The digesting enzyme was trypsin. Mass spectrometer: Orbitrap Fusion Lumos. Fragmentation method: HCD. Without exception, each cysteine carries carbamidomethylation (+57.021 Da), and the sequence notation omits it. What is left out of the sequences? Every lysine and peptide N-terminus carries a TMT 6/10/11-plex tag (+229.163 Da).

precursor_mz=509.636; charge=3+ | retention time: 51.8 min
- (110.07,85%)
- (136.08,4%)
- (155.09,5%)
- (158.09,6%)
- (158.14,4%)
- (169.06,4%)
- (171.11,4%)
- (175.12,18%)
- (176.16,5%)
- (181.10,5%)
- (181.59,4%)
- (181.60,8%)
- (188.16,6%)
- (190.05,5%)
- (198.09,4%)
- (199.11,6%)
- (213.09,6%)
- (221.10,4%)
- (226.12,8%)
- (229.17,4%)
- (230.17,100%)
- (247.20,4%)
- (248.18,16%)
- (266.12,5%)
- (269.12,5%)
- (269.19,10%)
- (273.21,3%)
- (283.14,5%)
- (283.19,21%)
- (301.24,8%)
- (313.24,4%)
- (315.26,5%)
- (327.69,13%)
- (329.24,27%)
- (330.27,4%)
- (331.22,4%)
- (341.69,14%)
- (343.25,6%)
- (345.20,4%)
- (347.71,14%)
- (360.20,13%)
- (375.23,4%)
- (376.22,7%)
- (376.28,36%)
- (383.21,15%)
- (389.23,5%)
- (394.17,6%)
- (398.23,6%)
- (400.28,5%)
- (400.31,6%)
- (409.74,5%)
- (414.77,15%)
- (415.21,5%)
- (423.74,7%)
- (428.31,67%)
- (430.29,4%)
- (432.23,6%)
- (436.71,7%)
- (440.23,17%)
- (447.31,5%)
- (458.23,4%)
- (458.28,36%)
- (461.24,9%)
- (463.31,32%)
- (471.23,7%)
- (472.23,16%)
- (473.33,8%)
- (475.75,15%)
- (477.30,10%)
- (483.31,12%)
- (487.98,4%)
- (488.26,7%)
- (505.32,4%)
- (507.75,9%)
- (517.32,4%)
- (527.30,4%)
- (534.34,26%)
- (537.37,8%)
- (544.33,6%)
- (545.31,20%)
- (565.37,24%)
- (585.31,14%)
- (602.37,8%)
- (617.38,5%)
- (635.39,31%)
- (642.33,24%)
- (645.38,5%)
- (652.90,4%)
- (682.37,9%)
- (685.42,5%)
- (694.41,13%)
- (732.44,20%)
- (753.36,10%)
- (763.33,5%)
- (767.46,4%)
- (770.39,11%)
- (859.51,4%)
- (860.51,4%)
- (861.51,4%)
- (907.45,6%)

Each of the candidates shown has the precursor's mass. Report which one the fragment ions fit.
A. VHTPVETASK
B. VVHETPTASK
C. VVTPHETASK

Candidate B: VVHETPTASK. The number of matched b and y ions is 5 for A, 12 for B and 6 for C.

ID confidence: 0.99
Peak identities:
110.07	imm. H
230.17	cleaved tag
283.19	b3^2
301.24	a1
329.24	b1
347.71	b4^2
376.28	y1
389.23	b5-H2O^2
398.23	b5^2
400.31	a2
428.31	b2
463.31	y2
517.32	y3-NH3
534.34	y3
537.37	a3
565.37	b3
617.38	y4-H2O
635.39	y4
694.41	b4
732.44	y5